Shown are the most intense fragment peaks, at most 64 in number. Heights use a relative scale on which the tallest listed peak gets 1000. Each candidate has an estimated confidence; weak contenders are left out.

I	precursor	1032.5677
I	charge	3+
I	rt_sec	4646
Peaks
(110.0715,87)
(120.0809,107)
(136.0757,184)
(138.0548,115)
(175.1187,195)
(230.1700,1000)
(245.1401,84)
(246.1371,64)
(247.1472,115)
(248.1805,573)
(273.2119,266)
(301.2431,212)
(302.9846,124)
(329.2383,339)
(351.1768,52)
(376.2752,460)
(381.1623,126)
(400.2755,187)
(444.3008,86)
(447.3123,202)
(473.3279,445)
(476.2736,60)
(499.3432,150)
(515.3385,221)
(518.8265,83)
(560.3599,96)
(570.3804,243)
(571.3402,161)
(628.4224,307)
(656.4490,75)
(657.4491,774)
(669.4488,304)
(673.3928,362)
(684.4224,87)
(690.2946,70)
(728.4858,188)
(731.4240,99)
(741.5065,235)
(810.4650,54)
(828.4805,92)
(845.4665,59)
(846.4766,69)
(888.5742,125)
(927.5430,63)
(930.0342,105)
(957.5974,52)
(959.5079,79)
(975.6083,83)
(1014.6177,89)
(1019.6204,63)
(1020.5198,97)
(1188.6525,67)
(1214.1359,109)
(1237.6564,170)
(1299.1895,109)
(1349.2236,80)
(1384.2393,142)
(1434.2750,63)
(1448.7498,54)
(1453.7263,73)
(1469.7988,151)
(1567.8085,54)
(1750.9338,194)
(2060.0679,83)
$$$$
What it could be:
#1 (+229.16)-VAVAVPNRPPDAILTDTTSLNQAALYR, 90%
Mods: a TMT 6/10/11-plex tag on the N-terminus; Precursor error: -5.3 ppm; Matched intensity: 39%; Bonds covered: 10 of 26; Neutral mass: 3094.681 Da
Fragment matches: imm(Y) 136.0757, y1 175.1187, tag ion 230.1700, a1 301.2431, b1 329.2383, b2 400.2755, b3 499.3432, b8(2+) 518.8265, b4 570.3804, b5 669.4488, b11(2+) 673.3928, b16(2+) 930.0342, b8-NH3 1019.6204, y22(2+) 1214.1359, y11 1237.6564, y24(2+) 1299.1895, y26(2+) 1384.2393, y13 1453.7263, y16 1750.9338, y19 2060.0679

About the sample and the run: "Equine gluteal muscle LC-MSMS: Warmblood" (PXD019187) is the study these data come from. The sample was obtained from Equus caballus. Experimental condition: strain: Warmblood; material: gluteus medius muscle; mixed groups: myofibrillar myopathy and control horses in one TMT10 set; extract: RIPA buffer protein extract, tryptic peptides. Proteolysis was carried out with trypsin. MS instrument: Q Exactive HF.